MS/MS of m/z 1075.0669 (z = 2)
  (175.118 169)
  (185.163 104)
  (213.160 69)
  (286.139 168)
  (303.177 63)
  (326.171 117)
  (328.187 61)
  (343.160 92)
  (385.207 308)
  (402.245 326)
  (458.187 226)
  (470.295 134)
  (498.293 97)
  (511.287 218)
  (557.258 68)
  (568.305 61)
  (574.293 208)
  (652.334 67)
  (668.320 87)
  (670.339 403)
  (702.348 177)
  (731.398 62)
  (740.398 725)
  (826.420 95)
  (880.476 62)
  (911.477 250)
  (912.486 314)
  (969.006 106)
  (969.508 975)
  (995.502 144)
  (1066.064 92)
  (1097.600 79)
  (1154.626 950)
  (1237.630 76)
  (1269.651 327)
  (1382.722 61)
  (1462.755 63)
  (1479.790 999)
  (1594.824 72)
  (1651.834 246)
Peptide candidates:
#1 VIDGLGDPIDGKGPIQGDVQR	almost certain
Molecular formula: C92H153N27O32; Monoisotopic mass: 2148.1175 Da; Mass error: +0.8 ppm; Matched intensity: 94%; Backbone bonds with an ion: 16 of 20; Source protein: ATP synthase subunit alpha (PANT1444_LOCUS12578, A0A7S0HS29); Order not fixed by the main ion series: V1-I2, P8-I9, P14-I15, G17-D18
Peak labels:
  (175.118 169) y(1)+
  (185.163 104) a(2)+
  (213.160 69) b(2)+
  (286.139 168) internal IDG
  (303.177 63) y(2)+
  (326.171 117) internal DPI
  (328.187 61) b(3)+
  (343.160 92) internal DVQ
  (385.207 308) b(4)+
  (402.245 326) y(3)+
  (458.187 226) n/a
  (470.295 134) a(5)+
  (498.293 97) b(5)+
  (511.287 218) internal PIDGK
  (557.258 68) n/a
  (568.305 61) internal PIDGKG
  (574.293 208) y(5)+
  (652.334 67) b(7)-H2O+
  (668.320 87) n/a
  (670.339 403) b(7)+
  (702.348 177) y(6)+
  (731.398 62) y(14)-H2O++
  (740.398 725) y(14)++
  (826.420 95) y(16)++
  (880.476 62) b(9)+
  (911.477 250) y(18)++
  (912.486 314) y(8)+
  (969.006 106) n/a
  (969.508 975) y(9)+
  (995.502 144) b(10)+
  (1066.064 92) prec-H2O++
  (1097.600 79) y(10)+
  (1154.626 950) y(11)+
  (1237.630 76) b(13)+
  (1269.651 327) y(12)+
  (1382.722 61) n/a
  (1462.755 63) y(14)-NH3+
  (1479.790 999) y(14)+
  (1594.824 72) y(15)+
  (1651.834 246) y(16)+

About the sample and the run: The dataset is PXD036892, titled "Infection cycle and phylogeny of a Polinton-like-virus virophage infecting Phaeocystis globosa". Experimental condition: method: Q Exactive HF. Proteolysis: trypsin. For these spectra the fragmentation method was HCD.